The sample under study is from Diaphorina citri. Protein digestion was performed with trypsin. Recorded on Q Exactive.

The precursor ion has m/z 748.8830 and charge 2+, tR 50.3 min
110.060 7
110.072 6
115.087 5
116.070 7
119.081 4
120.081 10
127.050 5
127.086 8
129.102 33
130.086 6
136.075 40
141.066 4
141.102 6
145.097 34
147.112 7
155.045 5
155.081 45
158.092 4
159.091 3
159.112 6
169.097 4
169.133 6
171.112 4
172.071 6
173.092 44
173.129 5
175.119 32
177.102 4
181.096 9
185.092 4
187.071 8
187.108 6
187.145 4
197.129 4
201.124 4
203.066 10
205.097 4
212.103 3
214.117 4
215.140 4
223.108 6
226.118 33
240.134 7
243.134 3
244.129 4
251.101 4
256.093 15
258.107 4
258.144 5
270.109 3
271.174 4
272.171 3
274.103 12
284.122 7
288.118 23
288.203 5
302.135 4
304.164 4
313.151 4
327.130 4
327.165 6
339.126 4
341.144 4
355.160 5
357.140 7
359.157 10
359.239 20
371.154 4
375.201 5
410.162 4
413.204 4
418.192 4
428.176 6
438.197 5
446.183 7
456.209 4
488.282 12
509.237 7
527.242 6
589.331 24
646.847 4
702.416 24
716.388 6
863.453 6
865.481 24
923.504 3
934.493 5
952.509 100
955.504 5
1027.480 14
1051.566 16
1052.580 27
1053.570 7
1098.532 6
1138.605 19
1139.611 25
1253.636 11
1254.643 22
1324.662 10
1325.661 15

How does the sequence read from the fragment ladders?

The 2+ precursor ion, m/z 748.8830, has neutral mass 1495.751 Da.

Starting from water plus a proton (19.018), the y series reads from the C-terminus:
y1 175.119: +156.101 = R
y2 288.203: +113.084 = L/I
y3 359.239: +71.036 = A
y4 488.282: +129.043 = E
y5 589.331: +101.049 = T
y6 702.416: +113.085 = L/I
y7 865.481: +163.065 = Y
y8 952.509: +87.028 = S
y9 1051.566: +99.057 = V
y10 1138.605: +87.039 = S
y11 1253.636: +115.031 = D
y12 1324.662: +71.026 = A
Last y ion to MH+: 172.10 = a gap (could be A + T, in either order)

Beginning at a proton (1.007), read the b ions from the N-terminus:
b2 173.092: +172.085 = a gap (could be A + T, in either order)
b3 244.129: +71.037 = A
b4 359.157: +115.028 = D
b5 446.183: +87.026 = S

So far the sequence reads [172.085 Da]ADSVSYLTEALR, with masses in place of the unread parts. L stands for leucine or isoleucine, which have the same mass.

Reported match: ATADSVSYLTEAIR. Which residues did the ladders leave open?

- AT: calculated 172.085, observed 172.085
Peptide mass: 1495.752 Da (calculated).

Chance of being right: 0.99
Fragment matches:
136.075,Y immonium
145.097,a2
155.081,b2-H2O
158.092,y1-NH3
159.112,SV-CO internal
169.097,SV-H2O internal
173.092,b2
175.119,y1
187.071,AD internal
187.108,SV internal
187.145,LT-CO internal
197.129,LT-H2O internal
203.066,DS internal
215.140,LT internal
223.108,SY-CO internal
226.118,b3-H2O
244.129,b3
251.101,SY internal
256.093,ADS-H2O internal
270.109,TAD-H2O internal
271.174,y2-NH3
274.103,ADS internal
284.122,DSV-H2O internal
288.118,TAD internal
288.203,y2
302.135,DSV internal
341.144,b4-H2O
359.157,b4
359.239,y3
418.192,a5
428.176,b5-H2O
446.183,b5
488.282,y4
527.242,b6-H2O
589.331,y5
702.416,y6
865.481,y7
934.493,y8-H2O
952.509,y8
1051.566,y9
1138.605,y10
1139.611,y10 13C
1253.636,y11
1324.662,y12
1325.661,y12 13C